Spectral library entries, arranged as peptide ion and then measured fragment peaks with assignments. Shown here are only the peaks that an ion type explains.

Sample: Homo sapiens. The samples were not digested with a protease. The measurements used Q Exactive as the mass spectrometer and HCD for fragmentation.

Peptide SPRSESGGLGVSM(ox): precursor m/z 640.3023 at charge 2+
166.053;41.0 (y1+)
189.087;15.6 (y2-CH4SO+)
235.075;10.5 (y2-H2O+)
244.129;3.1 (int. GVS)
253.085;100.0 (y2+)
352.153;4.2 (y3+)
409.175;7.3 (y4+)
455.722;3.5 (b10-H2O++)
464.727;6.0 (b10++)
548.772;2.7 (b12-H2O++)
557.267;3.5 (b5+)
557.776;2.9 (b12++)
631.293;9.6 (prec-H2O++)
644.302;2.5 (b6+)
758.342;7.9 (b8+)
843.431;12.8 (a9+)
871.426;21.8 (b9+)
928.447;37.8 (b10+)
999.521;47.9 (a11+)
1027.515;61.7 (b11+)
1086.551;5.1 (a12+)
1096.534;5.1 (b12-H2O+)
1114.548;17.3 (b12+)
Assignment confidence: 99%